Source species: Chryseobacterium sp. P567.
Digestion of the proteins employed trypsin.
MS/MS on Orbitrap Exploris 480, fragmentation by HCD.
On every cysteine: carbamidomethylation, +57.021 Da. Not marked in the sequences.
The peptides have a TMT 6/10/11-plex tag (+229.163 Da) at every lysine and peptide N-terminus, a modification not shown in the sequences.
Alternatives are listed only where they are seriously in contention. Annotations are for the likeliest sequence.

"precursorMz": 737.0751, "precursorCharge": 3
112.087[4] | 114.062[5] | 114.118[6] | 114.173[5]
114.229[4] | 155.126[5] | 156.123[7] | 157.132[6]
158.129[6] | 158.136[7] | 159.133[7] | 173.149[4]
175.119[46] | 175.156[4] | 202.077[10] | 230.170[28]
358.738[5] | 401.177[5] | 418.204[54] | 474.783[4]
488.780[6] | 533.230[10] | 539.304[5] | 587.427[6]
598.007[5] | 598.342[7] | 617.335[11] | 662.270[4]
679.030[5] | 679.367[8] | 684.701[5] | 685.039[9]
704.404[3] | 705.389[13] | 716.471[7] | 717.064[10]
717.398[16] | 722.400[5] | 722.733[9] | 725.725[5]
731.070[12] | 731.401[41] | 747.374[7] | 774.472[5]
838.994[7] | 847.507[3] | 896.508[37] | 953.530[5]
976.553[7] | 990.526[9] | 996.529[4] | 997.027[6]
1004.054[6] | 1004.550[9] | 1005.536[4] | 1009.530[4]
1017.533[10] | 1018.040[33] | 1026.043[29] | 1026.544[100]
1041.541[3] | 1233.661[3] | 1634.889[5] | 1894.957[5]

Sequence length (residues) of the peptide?
Its length is 12 residues.

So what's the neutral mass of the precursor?
Mass (neutral) 2208.203 Da, computed as (m/z − 1.00728) × 3.

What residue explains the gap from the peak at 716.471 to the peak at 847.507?
They sit 131.036 apart, and that matches methionine (M) (residue mass 131.040).

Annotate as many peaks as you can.
immonium R-NH3 (112.087) | y1 (175.119) | cleaved tag (230.170) | b2++ (358.738) | y3-NH3 (401.177) | y3 (418.204) | b4++ (488.780) | y4 (533.230) | b5++ (539.304) | b1 (587.427) | y8++ (617.335) | y5 (662.270) | b2 (716.471) | precursor-H2O+++ (731.070) | precursor-NH3+++ (731.401) | y10++ (747.374) | b7++ (774.472) | b8++ (838.994) | b3 (847.507) | b9++ (896.508) | b10++ (953.530) | b4 (976.553) | b11-NH3++ (1009.530) | y8 (1233.661)

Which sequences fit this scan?
KEMETLKEDNER - near certain, 99%

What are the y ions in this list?
y1, y3, y4, y5, y8 and y10.

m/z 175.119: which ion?
The ion y1 gives the peak at m/z 175.119; it corresponds to the last residue (R), charge 1+.

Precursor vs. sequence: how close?
Computed m/z 737.0749, giving +0.3 ppm error.

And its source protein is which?
ATP synthase subunit b (atpF, A0A1Z3W0T9, Chryseobacterium indologenes), residues 57 to 68 (other genes whose proteins hold it: 1).